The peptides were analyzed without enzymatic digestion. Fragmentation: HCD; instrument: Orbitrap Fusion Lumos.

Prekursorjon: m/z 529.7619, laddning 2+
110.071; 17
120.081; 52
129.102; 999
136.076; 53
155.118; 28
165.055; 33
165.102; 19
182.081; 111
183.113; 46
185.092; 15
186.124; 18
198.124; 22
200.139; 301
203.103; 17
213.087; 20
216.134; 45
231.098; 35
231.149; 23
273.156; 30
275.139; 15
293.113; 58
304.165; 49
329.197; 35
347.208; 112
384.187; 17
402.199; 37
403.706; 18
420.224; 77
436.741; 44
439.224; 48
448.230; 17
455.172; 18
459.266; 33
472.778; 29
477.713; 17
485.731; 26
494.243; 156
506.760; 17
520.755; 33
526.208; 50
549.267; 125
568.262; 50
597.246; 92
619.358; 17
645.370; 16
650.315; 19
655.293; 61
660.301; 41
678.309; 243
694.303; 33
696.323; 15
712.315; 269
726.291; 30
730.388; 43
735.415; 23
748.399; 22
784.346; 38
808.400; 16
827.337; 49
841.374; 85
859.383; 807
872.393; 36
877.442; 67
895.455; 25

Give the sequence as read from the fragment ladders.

The precursor is at m/z 529.7619, its charge is 2+, and its neutral mass is 1057.509 Da.

y series, read from the C-terminus, starting from water plus a proton (19.018):
y1 182.081: +163.063 = Y
y? 568.262: +386.181 = a gap that this step does not resolve
y? 655.293: +87.031 = S
y? 712.315: +57.022 = G
y? 859.383: +147.068 = F
From the final y ion to the whole peptide (MH+): 199.13 = possibly A + K

We read the b series from the N-terminus, starting from a proton (1.007):
b2 200.139: +199.132 = possibly A + K
b3 347.208: +147.069 = F
b? 619.358: +272.150 = a gap that this step does not resolve
b? 748.399: +129.041 = E
b? 877.442: +129.043 = E
Spacing between the final b ion and MH+ minus water: 163.06 = Y

Joining the ladders at b 619.358 and y 568.262: 128.10 = K

What the steps support is [gap 199.132]FGSKEEY; they leave the rest open.

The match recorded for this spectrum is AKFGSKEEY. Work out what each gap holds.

- AK: calculated 199.132, observed 199.132
Its calculated mass is 1057.508 Da, and the precursor gives 1057.509.

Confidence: 99%
Labelled peaks: 182.081 (y1), 568.262 (y4), 655.293 (y5), 712.315 (y6), 859.383 (y7), 494.243 (y8++), 200.139 (b2), 347.208 (b3), 619.358 (b6), 748.399 (b7), 877.442 (b8), 439.224 (b8++), 293.113 (y2-H2O), 694.303 (y6-H2O), 841.374 (y7-H2O), 485.731 (y8-NH3++), 183.113 (b2-NH3), 329.197 (b3-H2O), 730.388 (b7-H2O), 520.755 (precursor-H2O++), 198.124 (SK-H2O internal), 216.134 (SK internal), 273.156 (GSK internal), 402.199 (GSKE internal), 420.224 (KFGS internal), 120.081 (imm F), 136.076 (imm Y)